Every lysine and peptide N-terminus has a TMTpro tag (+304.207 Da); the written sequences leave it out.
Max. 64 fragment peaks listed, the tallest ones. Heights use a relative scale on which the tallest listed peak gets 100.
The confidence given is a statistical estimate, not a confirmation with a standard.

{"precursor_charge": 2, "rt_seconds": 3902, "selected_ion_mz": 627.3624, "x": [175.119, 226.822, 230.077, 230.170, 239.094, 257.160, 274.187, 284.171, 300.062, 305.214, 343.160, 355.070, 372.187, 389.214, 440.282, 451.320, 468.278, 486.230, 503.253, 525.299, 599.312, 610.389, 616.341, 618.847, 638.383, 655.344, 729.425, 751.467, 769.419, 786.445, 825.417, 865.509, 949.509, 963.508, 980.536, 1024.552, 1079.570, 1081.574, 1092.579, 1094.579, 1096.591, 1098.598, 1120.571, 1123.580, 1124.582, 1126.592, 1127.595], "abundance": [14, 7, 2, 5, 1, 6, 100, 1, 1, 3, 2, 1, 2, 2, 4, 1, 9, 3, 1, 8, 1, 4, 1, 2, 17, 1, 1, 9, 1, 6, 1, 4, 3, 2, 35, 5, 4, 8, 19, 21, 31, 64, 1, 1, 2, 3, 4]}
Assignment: YGLLNDVR (confident)
Monoisotopic mass: 1252.7100 Da; Bonds covered: 7 of 7; Measured neutral mass: 1252.710 Da
Fragment matches: 175.119: y1; 230.077: int ND; 257.160: y2-NH3; 274.187: y2; 305.214: cleaved tag; 343.160: int LND; 372.187: y3-NH3; 389.214: y3; 440.282: a1; 468.278: b1; 486.230: y4-NH3; 503.253: y4; 525.299: b2; 599.312: y5-NH3; 610.389: a3; 616.341: y5; 618.847: prec-NH3++; 638.383: b3; 729.425: y6; 751.467: b4; 769.419: y7-NH3; 786.445: y7; 865.509: b5; 963.508: b6-NH3; 980.536: b6

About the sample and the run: Digestion of the proteins employed trypsin. Instrument for these spectra: Orbitrap Fusion Lumos.